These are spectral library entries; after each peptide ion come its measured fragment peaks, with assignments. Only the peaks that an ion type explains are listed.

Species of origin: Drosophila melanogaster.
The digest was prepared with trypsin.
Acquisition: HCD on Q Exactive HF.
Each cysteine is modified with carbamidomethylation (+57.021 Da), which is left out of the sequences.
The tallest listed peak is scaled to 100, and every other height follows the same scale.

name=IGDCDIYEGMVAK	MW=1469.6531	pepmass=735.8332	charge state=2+
n	MZ	Intensity	Ion
1	102.055	6	Imm-E
2	129.102	36	y1-H2O
3	130.087	25	y1-NH3
4	133.043	16	Imm-C(cam)
5	136.076	29	Imm-Y
6	143.118	7	a2
7	147.113	43	y1
8	171.112	25	b2
9	200.139	18	y2-H2O
10	201.125	10	y2-NH3
11	218.150	42	y2
12	276.065	35	int. DC
13	286.140	31	b3
14	288.138	13	int. GMV
15	317.219	25	y3
16	333.086	12	int. GDC
17	350.137	6	int. YEG
18	389.150	16	int. CDI
19	391.092	26	int. DCD
20	448.115	28	int. GDCD
21	448.258	5	y4
22	481.174	5	int. YEGM
23	505.281	52	y5
24	533.202	7	a5
25	543.188	13	b5-H2O
26	561.196	32	b5
27	616.316	6	y6-H2O
28	634.326	43	y6
29	797.387	100	y7
30	910.475	38	y8
31	1025.502	42	y9
32	1185.523	20	y10
33	1300.559	10	y11
34	1357.578	47	y12
END
Posterior probability: 0.99

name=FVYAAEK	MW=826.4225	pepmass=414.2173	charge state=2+
n	MZ	Intensity	Ion
1	72.081	26	Imm-V
2	84.081	5	Imm-K-NH3
3	115.087	1	int. AA-CO
4	120.081	100	Imm-F
5	129.102	8	y1-H2O
6	130.086	5	y1-NH3
7	136.076	14	Imm-Y
8	143.081	2	int. AA
9	147.112	14	y1
10	201.087	1	int. AE
11	207.113	4	int. YA-CO
12	219.149	67	a2
13	235.107	10	int. YA
14	247.144	10	b2
15	258.144	10	y2-H2O
16	272.122	2	int. AAE
17	276.155	11	y2
18	306.145	10	int. YAA
19	347.193	18	y3
20	400.220	1	y4-H2O
21	418.228	10	y4
22	435.189	2	int. YAAE
23	581.292	21	y5
24	680.360	1	y6
END
Posterior probability: 0.99